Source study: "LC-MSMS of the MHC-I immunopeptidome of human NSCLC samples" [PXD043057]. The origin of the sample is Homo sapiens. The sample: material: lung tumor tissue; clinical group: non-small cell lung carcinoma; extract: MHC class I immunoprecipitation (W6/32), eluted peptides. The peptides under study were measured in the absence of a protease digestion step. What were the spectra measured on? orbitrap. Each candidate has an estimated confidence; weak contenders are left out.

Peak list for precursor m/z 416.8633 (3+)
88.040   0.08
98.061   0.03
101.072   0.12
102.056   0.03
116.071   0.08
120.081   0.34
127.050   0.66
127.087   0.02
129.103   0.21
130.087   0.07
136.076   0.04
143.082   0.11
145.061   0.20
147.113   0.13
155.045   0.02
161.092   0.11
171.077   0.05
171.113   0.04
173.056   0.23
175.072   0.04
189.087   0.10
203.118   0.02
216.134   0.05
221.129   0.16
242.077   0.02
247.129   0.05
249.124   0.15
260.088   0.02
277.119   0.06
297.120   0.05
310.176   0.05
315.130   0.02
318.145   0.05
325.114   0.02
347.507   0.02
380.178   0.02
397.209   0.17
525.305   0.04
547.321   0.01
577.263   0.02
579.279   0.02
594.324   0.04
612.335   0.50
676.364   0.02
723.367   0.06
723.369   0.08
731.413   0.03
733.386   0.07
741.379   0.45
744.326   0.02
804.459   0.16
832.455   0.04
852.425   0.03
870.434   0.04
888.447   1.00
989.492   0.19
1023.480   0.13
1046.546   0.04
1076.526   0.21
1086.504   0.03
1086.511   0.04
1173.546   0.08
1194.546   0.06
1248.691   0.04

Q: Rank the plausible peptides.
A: GDSTFESKSYK, 99%

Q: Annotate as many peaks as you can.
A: 88.040 D immonium, 102.056 E immonium, 120.081 F immonium, 129.103 y(1)-H2O, 130.087 y(1)-NH3, 136.076 Y immonium, 145.061 a(2), 147.113 y(1), 155.045 b(2)-H2O, 161.092 int ST-CO, 171.077 int ST-H2O, 173.056 b(2), 189.087 int ST, 216.134 int SK, 221.129 int TF-CO, 242.077 b(3)-H2O, 249.124 int TF, 260.088 b(3), 277.119 int FE, 310.176 y(2), 380.178 y(3)-NH3, 397.209 y(3), 525.305 y(4), 594.324 y(5)-H2O, 612.335 y(5), 723.367 y(6)-H2O, 741.379 y(6), 870.434 y(7)-H2O, 888.447 y(7), 989.492 y(8), 1076.526 y(9), 1173.546 y(10)-H2O

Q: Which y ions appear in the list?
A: y1, y2, y3, y4, y5, y6, y7, y8 and y9.

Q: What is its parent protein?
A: Fibrinogen alpha chain (FGA, P02671), residues 592 to 602.